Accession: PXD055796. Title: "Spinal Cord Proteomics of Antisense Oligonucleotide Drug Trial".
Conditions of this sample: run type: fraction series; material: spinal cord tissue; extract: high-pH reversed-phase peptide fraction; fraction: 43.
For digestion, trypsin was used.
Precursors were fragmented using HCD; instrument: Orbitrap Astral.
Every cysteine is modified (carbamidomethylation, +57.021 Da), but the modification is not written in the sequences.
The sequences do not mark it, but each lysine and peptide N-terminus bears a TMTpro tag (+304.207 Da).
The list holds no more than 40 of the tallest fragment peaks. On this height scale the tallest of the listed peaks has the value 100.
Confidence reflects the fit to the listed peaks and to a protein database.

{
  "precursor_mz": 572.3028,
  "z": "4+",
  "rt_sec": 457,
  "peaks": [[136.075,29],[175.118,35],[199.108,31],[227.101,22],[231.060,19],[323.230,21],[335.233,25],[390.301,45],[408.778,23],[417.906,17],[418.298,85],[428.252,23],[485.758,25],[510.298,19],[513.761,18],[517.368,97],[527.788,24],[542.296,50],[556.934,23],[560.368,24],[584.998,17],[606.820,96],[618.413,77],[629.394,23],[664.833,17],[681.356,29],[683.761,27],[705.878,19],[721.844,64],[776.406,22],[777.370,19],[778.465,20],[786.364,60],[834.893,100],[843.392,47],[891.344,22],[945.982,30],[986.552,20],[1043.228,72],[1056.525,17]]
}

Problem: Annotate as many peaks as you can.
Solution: {"y(1) +R": 175.118, "y(7)^2": 428.252, "y(8)^2 +D": 485.758, "y(9)^2 +L": 542.296, "y(10)^2 +E": 606.820, "y(12)^2 +DD": 721.844, "y(13)^2 +E": 786.364, "y(14)^2 +P": 834.893, "y(14)^3": 556.934, "b(1) +L": 418.298, "b(2) +V": 517.368, "b(3) +T": 618.413, "b(16)^2": 1056.525, "y(13)-18^2": 777.370, "a(1)": 390.301, "TP internal": 199.108, "PE internal": 227.101, "DD internal": 231.060}

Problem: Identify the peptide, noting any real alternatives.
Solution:
1. LVTPEDDELDELRPGQR, probability 99%

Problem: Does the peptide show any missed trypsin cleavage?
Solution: No site was missed.

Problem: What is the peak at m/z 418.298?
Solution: m/z: 418.298 | Ion: b(1) | Description: the first residue (L), charge 1+

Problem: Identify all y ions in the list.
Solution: y1, y7, y8, y9, y10, y12, y13 and y14.